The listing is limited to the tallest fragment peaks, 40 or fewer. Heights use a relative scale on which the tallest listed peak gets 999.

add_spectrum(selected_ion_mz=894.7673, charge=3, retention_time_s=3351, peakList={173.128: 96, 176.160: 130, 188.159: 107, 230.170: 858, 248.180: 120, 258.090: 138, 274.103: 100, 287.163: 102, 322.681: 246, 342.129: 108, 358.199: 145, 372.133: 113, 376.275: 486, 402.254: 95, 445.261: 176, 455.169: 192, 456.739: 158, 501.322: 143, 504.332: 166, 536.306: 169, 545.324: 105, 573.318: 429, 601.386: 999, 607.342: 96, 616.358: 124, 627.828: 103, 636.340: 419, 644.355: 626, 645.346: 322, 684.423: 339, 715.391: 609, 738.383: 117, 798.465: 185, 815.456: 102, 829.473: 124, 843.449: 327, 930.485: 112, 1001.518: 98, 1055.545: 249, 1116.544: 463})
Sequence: (tmt)-SQQAAQSADVSLNPC(cam)NT(ph)PQK(tmt), 99%
PTMs: a TMT 6/10/11-plex tag on the N-terminus, carbamidomethylation on C15, phosphorylation on T17 and a TMT 6/10/11-plex tag on K20; Mass error: -3.2 ppm; Bond coverage: 11 of 19; From protein: Centromere protein F (CENPF, P49454); Protein's organism: Homo sapiens; Neutral mass: 2681.280 Da; Order not fixed by the main ion series: S1-Q2, V10-T17
Fragment assignments:
230.17	tag ion
258.09	int(PC(cam))
274.10	int(SAD)
372.13	int(NPC(cam))
376.28	y1
445.26	b2
504.33	y2
545.32	a3
573.32	b3
601.39	y3
616.36	a4
644.36	b4
684.42	y4-H3PO4
715.39	b5
798.47	y5-H3PO4
815.46	a6
843.45	b6
930.49	b7
1001.52	b8
1055.55	y7-H3PO4
1116.54	b9

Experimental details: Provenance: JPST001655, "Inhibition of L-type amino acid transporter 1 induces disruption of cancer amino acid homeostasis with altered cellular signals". The sample material stems from Homo sapiens. Sample conditions: material: biliary tract cancer cells; strain: KKU-213; time: 30 min; extract: Fe(III)-IMAC phosphopeptide enrichment. The proteins had been digested by trypsin. Note that the instrument was Q Exactive.